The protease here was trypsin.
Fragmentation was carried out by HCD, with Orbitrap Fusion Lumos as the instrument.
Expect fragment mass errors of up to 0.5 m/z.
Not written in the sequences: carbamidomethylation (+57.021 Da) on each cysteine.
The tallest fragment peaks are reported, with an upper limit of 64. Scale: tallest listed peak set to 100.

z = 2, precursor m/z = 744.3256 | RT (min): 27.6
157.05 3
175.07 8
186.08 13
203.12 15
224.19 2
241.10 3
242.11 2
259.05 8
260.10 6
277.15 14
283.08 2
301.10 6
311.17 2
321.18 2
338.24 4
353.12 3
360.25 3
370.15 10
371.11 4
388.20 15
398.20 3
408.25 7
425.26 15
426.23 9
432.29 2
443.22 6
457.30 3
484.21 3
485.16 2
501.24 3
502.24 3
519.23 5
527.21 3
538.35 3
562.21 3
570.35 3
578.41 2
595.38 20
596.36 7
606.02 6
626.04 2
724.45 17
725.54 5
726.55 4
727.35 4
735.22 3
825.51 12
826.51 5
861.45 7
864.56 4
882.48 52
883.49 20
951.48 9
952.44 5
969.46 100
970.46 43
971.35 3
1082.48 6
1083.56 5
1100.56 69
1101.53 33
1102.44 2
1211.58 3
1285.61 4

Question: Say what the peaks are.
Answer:
ion	m/z
a2 or y1	175.07
b2-NH3	186.08
b2	203.12
b3	260.10
y2-NH3	321.18
y2	338.24
a4	360.25
b4-H2O	370.15
b4	388.20
y3-NH3	408.25
y3	425.26
b5-H2O	501.24
b5	519.23
y4	538.35
y5	595.38
y5 13C	596.36
y6	724.45
y6 13C	725.54
y7	825.51
y7 13C	826.51
y8-H2O	864.56
y8	882.48
y8 13C	883.49
y9-H2O	951.48
y9	969.46
y9 13C	970.46
y10-H2O	1082.48
y10	1100.56
y10 13C	1101.53
y11-NH3	1211.58

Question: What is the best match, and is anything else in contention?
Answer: SDGQMSGTEGLSYR (0.99)

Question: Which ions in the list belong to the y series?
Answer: y2, y3, y4, y5, y6, y7, y8, y9 and y10.

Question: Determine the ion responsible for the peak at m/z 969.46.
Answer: The ion at m/z 969.46 is y9, corresponding to the last 9 residues (SGTEGLSYR), charge 1+.